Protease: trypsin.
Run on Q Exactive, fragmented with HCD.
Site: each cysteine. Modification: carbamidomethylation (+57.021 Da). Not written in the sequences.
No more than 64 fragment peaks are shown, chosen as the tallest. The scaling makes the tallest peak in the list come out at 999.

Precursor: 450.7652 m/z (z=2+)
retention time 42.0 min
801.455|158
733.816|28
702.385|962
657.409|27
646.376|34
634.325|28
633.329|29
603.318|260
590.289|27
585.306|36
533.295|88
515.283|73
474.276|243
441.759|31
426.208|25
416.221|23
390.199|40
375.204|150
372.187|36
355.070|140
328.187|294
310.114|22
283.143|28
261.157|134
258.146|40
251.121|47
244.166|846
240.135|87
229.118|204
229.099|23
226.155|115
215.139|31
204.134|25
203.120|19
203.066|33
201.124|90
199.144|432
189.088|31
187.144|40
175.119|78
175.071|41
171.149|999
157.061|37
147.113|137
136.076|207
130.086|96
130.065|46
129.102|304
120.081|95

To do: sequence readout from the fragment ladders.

The precursor at m/z 450.7652, charge 2+, has a neutral mass of 899.516 Da.

y ions, from the C-terminus, starting at water plus a proton (19.018):
y1 147.113: +128.095 = K
y2 244.166: +97.053 = P
y3 375.204: +131.038 = M
y4 474.276: +99.072 = V
y5 603.318: +129.042 = E
y6 702.385: +99.067 = V
y7 801.455: +99.070 = V
From the last y ion to the whole peptide (MH+): 99.07 = V

Peptide matched to the spectrum: VVVEVMPK, computed mass 899.515 Da.

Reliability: secure
Marked peaks: y1-H2O at 129.10, y1-NH3 at 130.09, y1 at 147.11, a2 at 171.15, b2 at 199.14, int VE-CO at 201.12, y2-H2O at 226.16, int MP at 229.10, int VE at 229.12, y2 at 244.17, int VVE at 328.19, y3 at 375.20, p-H2O++ at 441.76, y4 at 474.28, y5-H2O at 585.31, y5 at 603.32, y6 at 702.39, y7 at 801.46